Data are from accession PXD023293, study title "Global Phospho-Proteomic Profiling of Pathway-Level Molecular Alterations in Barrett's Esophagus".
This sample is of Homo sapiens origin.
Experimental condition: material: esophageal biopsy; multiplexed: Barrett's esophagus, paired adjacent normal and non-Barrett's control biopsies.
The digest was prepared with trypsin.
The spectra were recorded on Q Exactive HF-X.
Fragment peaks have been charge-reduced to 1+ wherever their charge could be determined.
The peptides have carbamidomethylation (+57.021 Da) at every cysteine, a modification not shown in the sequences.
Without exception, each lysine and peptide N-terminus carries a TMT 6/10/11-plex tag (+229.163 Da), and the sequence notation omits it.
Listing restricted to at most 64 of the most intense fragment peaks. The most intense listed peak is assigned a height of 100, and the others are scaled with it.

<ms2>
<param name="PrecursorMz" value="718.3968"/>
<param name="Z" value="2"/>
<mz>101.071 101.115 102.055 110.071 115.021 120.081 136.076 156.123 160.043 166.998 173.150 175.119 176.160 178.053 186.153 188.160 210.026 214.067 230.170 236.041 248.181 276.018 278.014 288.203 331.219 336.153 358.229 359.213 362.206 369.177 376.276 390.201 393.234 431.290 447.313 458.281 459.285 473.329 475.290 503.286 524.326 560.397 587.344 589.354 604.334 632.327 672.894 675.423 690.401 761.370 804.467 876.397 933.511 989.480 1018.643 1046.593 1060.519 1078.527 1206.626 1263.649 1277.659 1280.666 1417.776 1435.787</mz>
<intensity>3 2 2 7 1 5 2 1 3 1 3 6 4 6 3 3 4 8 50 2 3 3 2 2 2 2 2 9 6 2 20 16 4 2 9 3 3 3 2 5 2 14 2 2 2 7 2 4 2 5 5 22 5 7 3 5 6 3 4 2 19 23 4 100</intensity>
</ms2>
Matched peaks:
- 376.276: y1+ +K
- 447.313: y2+ +A
- 560.397: y3+ +L
- 675.423: y4+ +D
- 804.467: y5+ +E
- 933.511: y6+ +E
- 1046.593: y7+ +L
- 390.201: b1+ +C
- 503.286: b2+ +L
- 632.327: b3+ +E
- 761.370: b4+ +E
- 876.397: b5+ +D
- 989.480: b6+ +L
- 1060.519: b7+ +A
- 362.206: a1+
- 475.290: a2+
- 604.334: a3+
- 1435.787: prec+
- 102.055: imm E
- 230.170: cleaved tag
Top hit: CLEEDLAK (99%)
PTMs: only the fixed ones
Formula: C56[13C]8H108N12[15N]2O20S
Monoisotopic mass: 1434.7794 Da
Error: -0.3 ppm
Intensity explained: 63%
Bonds covered: 7 of 7
Protein match: Isoform 3 of Dystonin (DST, Q03001-3)
Position in protein: 1648-1655
Organism: Homo sapiens
Neutral mass: 1434.779 Da